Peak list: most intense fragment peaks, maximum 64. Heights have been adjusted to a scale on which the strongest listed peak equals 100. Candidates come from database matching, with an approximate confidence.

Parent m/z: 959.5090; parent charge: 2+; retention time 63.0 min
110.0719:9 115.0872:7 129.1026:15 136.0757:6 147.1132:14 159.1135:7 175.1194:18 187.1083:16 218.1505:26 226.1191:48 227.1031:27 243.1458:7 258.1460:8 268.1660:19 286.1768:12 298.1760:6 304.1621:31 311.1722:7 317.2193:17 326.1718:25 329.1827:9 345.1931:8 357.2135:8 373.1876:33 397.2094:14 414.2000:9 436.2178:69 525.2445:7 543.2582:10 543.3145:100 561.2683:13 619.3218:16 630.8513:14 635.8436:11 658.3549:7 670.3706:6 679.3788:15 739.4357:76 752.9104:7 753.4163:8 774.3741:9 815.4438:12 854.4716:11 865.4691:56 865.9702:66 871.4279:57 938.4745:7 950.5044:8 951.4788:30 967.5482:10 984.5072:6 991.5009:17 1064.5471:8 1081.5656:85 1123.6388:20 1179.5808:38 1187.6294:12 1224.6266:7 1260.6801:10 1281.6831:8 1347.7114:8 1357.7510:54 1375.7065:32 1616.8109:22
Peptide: STPQFPHGVIDPVPEVAK, probability 99%
Modified residues: none
Chemical formula: C88H136N22O26
Precursor mass error: +2.0 ppm
Share of listed intensity explained: 63%
Bond coverage: 12 of 17
Source protein: Sphingosine-1-phosphate lyase 1 (SGPL1, O95470)
Neutral mass: 1917.003 Da
Order not fixed by the main ion series: S1-T2, P3-Q4, G8-V9, P12-V13, P14-E15
Assigned peaks:
110.0719 9 immonium H
115.0872 7 ?
129.1026 15 y1-H2O
136.0757 6 ?
147.1132 14 y1
159.1135 7 ?
175.1194 18 ?
187.1083 16 ?
218.1505 26 y2
226.1191 48 int PQ
227.1031 27 int PE
243.1458 7 ?
258.1460 8 a3
268.1660 19 ?
286.1768 12 ?
298.1760 6 ?
304.1621 31 ?
311.1722 7 ?
317.2193 17 y3
326.1718 25 int IDP
329.1827 9 ?
345.1931 8 ?
357.2135 8 ?
373.1876 33 int PQF
397.2094 14 int PEVA
414.2000 9 b4
436.2178 69 ?
525.2445 7 ?
543.2582 10 b5-H2O
543.3145 100 y5
561.2683 13 b5
619.3218 16 int PHGVID
630.8513 14 y12 2+
635.8436 11 ?
658.3549 7 ?
670.3706 6 y13-H2O 2+
679.3788 15 y13 2+
739.4357 76 y7
752.9104 7 y14 2+
753.4163 8 y14 2+ 13C
774.3741 9 ?
815.4438 12 ?
854.4716 11 y8
865.4691 56 y16 2+
865.9702 66 y16 2+ 13C
871.4279 57 ?
938.4745 7 ?
950.5044 8 prec-H2O 2+
951.4788 30 b9
967.5482 10 y9
984.5072 6 ?
991.5009 17 ?
1064.5471 8 b10
1081.5656 85 ?
1123.6388 20 y11
1179.5808 38 b11
1187.6294 12 ?
1224.6266 7 ?
1260.6801 10 ?
1281.6831 8 ?
1347.7114 8 a13
1357.7510 54 y13
1375.7065 32 b13
1616.8109 22 ?

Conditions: Taxon: Homo sapiens. The sample: material: bladder tissue; method: LC-MS/MS, Q Exactive HF. Tandem mass spectra were obtained by HCD.